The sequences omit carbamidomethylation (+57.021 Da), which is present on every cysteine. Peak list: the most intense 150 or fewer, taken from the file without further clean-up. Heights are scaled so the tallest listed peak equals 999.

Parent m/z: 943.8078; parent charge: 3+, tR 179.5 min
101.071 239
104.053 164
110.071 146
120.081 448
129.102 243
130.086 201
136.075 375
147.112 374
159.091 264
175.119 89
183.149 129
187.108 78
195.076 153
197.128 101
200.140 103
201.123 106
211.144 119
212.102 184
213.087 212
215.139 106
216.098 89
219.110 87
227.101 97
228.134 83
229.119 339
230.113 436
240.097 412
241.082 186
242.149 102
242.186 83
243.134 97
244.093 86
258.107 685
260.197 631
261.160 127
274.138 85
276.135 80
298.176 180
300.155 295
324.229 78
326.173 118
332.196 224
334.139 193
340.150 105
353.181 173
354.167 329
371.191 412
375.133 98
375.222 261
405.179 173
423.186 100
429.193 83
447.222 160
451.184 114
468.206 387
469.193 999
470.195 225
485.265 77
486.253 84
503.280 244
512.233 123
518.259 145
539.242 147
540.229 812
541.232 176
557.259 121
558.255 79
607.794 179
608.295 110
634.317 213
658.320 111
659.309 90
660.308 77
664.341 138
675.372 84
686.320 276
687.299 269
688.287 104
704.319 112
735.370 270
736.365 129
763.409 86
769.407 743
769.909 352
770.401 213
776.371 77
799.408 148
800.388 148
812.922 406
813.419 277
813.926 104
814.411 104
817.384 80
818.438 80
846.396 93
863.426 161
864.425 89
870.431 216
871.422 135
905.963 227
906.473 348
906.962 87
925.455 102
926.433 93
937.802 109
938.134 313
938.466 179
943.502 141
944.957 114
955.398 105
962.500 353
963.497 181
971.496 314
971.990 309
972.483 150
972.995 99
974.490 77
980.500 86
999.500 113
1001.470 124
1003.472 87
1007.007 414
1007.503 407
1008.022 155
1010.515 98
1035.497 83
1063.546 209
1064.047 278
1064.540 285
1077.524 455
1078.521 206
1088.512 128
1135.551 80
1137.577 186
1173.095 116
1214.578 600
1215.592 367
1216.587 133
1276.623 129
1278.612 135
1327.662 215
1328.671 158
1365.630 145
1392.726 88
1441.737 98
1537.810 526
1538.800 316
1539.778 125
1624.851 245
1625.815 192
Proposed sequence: QELDAFLAMSVSPLLHDVQTMQDLK
Certainty: 99%
Modifications: none
Cleavages seen: 20 of 24
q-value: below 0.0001
Protein: Uncharacterized protein (DPMN_118691, A0A9D4JRB3)
Residues: 241-265
Measured neutral mass: 2828.402 Da
Assigned peaks: 147.11 y1 | 260.20 y2 | 375.22 y3 | 503.28 y4 | 634.32 y5 | 735.37 y6 | 863.43 y7 | 962.50 y8 | 1077.52 y9 | 1214.58 y10 | 607.79 y10(2+) | 1327.66 y11 | 664.34 y11(2+) | 1537.81 y13 | 769.41 y13(2+) | 1624.85 y14 | 812.92 y14(2+) | 905.96 y16(2+) | 971.50 y17(2+) | 1007.01 y18(2+) | 1063.55 y19(2+) | 258.11 b2 | 371.19 b3 | 557.26 b5 | 704.32 b6 | 129.10 y1-H2O | 130.09 y1-NH3 | 242.19 y2-H2O | 485.27 y4-H2O | 486.25 y4-NH3 | 243.13 y4-H2O(2+) | 846.40 y7-NH3 | 240.10 b2-H2O | 241.08 b2-NH3 | 353.18 b3-H2O | 354.17 b3-NH3 | 468.21 b4-H2O | 469.19 b4-NH3 | 539.24 b5-H2O | 540.23 b5-NH3 | 686.32 b6-H2O | 687.30 b6-NH3 | 799.41 b7-H2O | 800.39 b7-NH3 | 870.43 b8-H2O | 871.42 b8-NH3 | 1001.47 b9-H2O | 1088.51 b10-H2O | 925.46 b17-H2O(2+) | 1276.62 b23-H2O(2+) | 101.07 a1 | 230.11 a2 | 937.80 precursor-H2O(3+) | 938.13 precursor-NH3(3+) | 183.15 int. PL-CO | 187.11 int. SV | 200.14 int. VQ-CO | 201.12 int. LD-CO | 211.14 int. PL | 216.10 int. QD-CO | 219.11 int. AF | 228.13 int. VQ | 229.12 int. LD | 244.09 int. QD | 261.16 int. FL | 274.14 int. SVS | 298.18 int. SPL | 300.16 int. LDA | 324.23 int. PLL | 332.20 int. AFL | 334.14 int. DAF | 375.13 int. MQD | 405.18 int. MSVS | 447.22 int. LDAF | 104.05 imm(M) | 110.07 imm(H) | 120.08 imm(F) | 470.20 b4-NH3 13C | 541.23 b5-NH3 13C | 608.30 y10(2+) 13C | 769.91 y13(2+) 13C | 813.42 y14(2+) 13C | 813.93 y14(2+) 13C2 | 864.43 y7 13C | 906.47 y16(2+) 13C | 938.47 precursor-NH3(3+) 13C | 963.50 y8 13C | 971.99 y17(2+) 13C | 972.48 y17(2+) 13C2 | 1007.50 y18(2+) 13C | 1064.05 y19(2+) 13C | 1064.54 y19(2+) 13C2 | 1078.52 y9 13C | 1328.67 y11 13C | 1538.80 y13 13C

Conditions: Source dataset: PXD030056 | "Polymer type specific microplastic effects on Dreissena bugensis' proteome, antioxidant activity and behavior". Biological source: Dreissena rostriformis bugensis. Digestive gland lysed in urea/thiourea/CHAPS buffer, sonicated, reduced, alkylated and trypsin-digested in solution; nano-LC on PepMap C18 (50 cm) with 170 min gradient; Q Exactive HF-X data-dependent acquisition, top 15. Experimental condition: material: digestive gland. The digestion used trypsin. Instrument = Q Exactive HF-X.